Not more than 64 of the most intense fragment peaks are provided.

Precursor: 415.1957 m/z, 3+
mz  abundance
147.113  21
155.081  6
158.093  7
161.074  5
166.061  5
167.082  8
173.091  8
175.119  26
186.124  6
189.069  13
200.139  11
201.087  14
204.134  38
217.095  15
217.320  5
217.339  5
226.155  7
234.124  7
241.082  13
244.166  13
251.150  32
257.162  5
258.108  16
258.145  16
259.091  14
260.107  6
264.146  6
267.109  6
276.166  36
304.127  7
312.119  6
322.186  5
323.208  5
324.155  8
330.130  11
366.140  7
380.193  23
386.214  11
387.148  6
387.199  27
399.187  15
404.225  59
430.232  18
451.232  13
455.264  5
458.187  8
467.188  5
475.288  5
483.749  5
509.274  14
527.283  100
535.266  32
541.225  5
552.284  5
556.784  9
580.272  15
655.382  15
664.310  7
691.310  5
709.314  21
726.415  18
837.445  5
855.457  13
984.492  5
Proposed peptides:
  LHEAEEMQTR, probability 99%
PTMs: none | Calculated mass: 1242.5663 Da | Precursor error: -0.8 ppm | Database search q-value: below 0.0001 | Protein match: Torsin-1A-interacting protein 1 (TOR1AIP1, F1N4E5) | Residues: 117-126 | Taxon: Bos taurus
Marked peaks: 158.093 y1-NH3+, 175.119 y1+, 251.150 b2+, 276.166 y2+, 312.119 internal EAE-H2O, 330.130 internal EAE, 380.193 b3+, 386.214 y3-H2O+, 387.199 y3-NH3+, 404.225 y3+, 451.232 b4+, 467.188 internal HEAE, 535.266 y4+, 580.272 b5+, 664.310 y5+, 691.310 b6-H2O+, 709.314 b6+
Another precursor seems to contribute: MGAEEAKPPEGK (3+, m/z 415.20): 147.113 y1+, 189.069 b2+, 204.134 y2+, 260.107 b3+, 430.232 y4+, 527.283 y5+, 655.382 y6+, 726.415 y7+, 855.457 y8+

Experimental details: This one is from Bos taurus. Sample details: material: anterior pituitary; time: 21 weeks of age. The proteins were cleaved with trypsin. Tandem mass spectra were obtained on Q Exactive HF by means of HCD fragmentation.